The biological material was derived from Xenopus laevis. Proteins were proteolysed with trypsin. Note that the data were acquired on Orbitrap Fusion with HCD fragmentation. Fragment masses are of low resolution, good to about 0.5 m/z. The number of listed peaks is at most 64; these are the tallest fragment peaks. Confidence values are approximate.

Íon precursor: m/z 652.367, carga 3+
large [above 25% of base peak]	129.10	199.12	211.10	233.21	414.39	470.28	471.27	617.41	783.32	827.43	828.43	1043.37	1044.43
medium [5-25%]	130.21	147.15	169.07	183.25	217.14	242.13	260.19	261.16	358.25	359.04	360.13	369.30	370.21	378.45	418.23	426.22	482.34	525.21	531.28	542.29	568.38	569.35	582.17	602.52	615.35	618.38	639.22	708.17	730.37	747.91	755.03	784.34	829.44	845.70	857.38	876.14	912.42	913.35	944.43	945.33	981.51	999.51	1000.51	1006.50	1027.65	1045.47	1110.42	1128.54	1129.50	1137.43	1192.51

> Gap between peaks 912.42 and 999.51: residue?
The separation is 87.09, consistent with serine (S) at residue mass 87.03.

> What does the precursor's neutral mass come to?
M = (m/z − 1.00728) × 3 = 1954.079 Da.

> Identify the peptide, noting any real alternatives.
LKQEQGVESEPLFPIIK
Match confidence: very high

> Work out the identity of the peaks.
129.10 = y1-H2O; 147.15 = y1; 242.13 = b2; 260.19 = y2; 370.21 = b3; 414.39 = y7(2+); 470.28 = y4; 617.41 = y5; 730.37 = y6; 783.32 = b7; 784.34 = b7 M+1; 827.43 = y7; 828.43 = y7 M+1; 857.38 = y15(2+); 912.42 = b8; 913.35 = b8 M+1; 999.51 = b9; 1110.42 = b10-H2O; 1128.54 = b10; 1129.50 = b10 M+1

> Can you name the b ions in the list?
b2, b3, b7, b8, b9 and b10.

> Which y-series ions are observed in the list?
y1, y2, y4, y5, y6, y7 and y15.